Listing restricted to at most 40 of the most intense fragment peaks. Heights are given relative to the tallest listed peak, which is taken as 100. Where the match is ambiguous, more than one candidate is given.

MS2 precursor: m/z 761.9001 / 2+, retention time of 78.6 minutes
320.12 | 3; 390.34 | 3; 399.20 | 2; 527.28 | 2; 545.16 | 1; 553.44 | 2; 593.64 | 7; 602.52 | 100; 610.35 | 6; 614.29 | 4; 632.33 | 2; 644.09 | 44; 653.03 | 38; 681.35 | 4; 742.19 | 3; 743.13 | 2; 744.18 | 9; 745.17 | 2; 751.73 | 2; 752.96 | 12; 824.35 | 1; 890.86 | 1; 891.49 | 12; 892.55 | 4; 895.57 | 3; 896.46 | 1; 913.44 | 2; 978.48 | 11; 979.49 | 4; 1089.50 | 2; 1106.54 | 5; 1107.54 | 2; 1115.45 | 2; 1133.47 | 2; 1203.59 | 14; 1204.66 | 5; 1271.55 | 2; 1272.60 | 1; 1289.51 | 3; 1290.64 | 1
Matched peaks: y4 = 390.34, y6 = 610.35, y7 = 681.35, y9 = 891.49, y10 = 978.48, y11 = 1106.54, y12 = 1203.59, y12²⁺ = 602.52, y13²⁺ = 653.03, b3 = 320.12, b6 = 632.33, b9 = 913.44, b13 = 1289.51, y13-H2O²⁺ = 644.09, b4-H2O = 399.20, b5-H2O = 527.28, b6-H2O = 614.29, b9-H2O = 895.57, b13-H2O = 1271.55, parent-H2O²⁺ = 752.96, y9+i = 892.55, y10+i = 979.49, y11+i = 1107.54, y12+i = 1204.66, b13+i = 1290.64
Interpretation: AFTPQSPLAGYGVSK
Estimated confidence: almost certain, 99%
Other contenders: none
Theoretical neutral mass: 1521.7827 Da
Error: +1.9 ppm
Backbone bonds with an ion: 9 of 14
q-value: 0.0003
Source protein: Enoyl reductase (ER) domain-containing protein (KIW84_046206, A0A9D4XLA9)
Protein's organism: Pisum sativum
Measured neutral mass: 1521.786 Da

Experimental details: The sample comes from Lathyrus oleraceus. Recorded for this sample: strain: k-3358 (low responsive); material: root; treatment: non-inoculated control; time: 4 weeks growth; medium: non-sterile soil. The peptides come from proteins digested with trypsin. Mass spectrometer LTQ Orbitrap, fragmentation CID. MS2 resolution: low (0.5 m/z tolerance).